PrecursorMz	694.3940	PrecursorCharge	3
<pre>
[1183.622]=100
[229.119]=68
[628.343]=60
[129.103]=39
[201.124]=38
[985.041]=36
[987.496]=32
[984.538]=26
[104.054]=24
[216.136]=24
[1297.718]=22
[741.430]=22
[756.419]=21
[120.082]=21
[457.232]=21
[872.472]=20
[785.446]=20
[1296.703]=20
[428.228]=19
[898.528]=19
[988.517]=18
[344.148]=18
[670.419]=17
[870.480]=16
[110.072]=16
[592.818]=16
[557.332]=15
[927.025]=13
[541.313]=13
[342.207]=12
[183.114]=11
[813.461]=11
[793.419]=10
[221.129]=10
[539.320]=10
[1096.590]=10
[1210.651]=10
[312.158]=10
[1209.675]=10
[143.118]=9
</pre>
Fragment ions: M immonium 104.054 | H immonium 110.072 | y1-H2O 129.103 | a2 201.124 | SK internal 216.136 | b2 229.119 | PVD internal 312.158 | b3 342.207 | DID internal 344.148 | y4 428.228 | b4 457.232 | b10-NH3^2+ 539.320 | y5 541.313 | y6 628.343 | y7 741.430 | y14^2+ 756.419 | b7 785.446 | y16^2+ 870.480 | y8 872.472 | b8 898.528 | y17^2+ 927.025 | y18^2+ 984.538 | y18^2+ isotope 985.041 | y9 987.496 | y11 1183.622 | b11 1209.675 | y12 1296.703
Interpretation: IDIDLSKLPVDMLSLSGHK (probable, 90%)
Mods: none | Formula: C92H157N23O29S | Backbone bonds with an ion: 13 of 18 | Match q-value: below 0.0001 | Source protein: Cysteine desulfurase (nifS, A0A4P6HKH4) | Location: 184-202 | Residues the ladder does not order: S6-K7, P9-V10, S16-K19

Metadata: Recorded for this sample: material: cells; genotype: wild type; treatment: electron donor: methanol; dose: 20 mM; medium: sulfate basal medium with cobalt and vitamin B12; time: mid-exponential phase. Digestion: trypsin. Spectra were recorded on Orbitrap Exploris 480 using HCD fragmentation.